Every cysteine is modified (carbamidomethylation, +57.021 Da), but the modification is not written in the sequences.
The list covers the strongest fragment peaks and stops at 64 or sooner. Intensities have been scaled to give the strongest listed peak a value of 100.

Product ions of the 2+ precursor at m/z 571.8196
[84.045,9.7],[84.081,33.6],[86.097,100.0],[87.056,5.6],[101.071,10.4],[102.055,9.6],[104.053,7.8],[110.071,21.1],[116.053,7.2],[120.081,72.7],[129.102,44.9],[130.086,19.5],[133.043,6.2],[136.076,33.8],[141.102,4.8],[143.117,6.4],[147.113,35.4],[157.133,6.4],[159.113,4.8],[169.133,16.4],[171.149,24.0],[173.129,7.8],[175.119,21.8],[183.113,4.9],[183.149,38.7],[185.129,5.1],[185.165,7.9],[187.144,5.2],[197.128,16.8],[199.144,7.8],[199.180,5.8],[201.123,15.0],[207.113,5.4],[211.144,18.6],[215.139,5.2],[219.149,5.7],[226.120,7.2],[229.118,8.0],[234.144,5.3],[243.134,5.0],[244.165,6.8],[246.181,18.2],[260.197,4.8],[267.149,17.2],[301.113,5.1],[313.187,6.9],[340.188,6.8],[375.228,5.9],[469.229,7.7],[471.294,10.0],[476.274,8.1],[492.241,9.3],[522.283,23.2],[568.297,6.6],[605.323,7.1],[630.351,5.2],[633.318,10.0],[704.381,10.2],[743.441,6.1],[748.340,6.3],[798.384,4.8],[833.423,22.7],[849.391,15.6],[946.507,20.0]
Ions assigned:
147.113 → y1
260.197 → y2
476.274 → y4
704.381 → y6
833.423 → y7
946.507 → y8
522.283 → y9^2+
197.128 → b2
568.297 → b5
129.102 → y1-H2O
130.086 → y1-NH3
169.133 → a2
340.188 → int PLE
469.229 → int PLEE
84.045 → Imm-E-H2O
84.081 → Imm-K-NH3
86.097 → Imm-L/I
102.055 → Imm-E
Best hit: VPLEEVSELK - 99%
Modified residues: none
Formula: C51H87N11O18
Precursor mass error: +1.4 ppm
Precursor neutral mass: 1141.625 Da

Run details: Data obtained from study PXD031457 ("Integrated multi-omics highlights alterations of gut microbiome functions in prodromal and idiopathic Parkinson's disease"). Digested with trypsin. MS used: Q Exactive HF.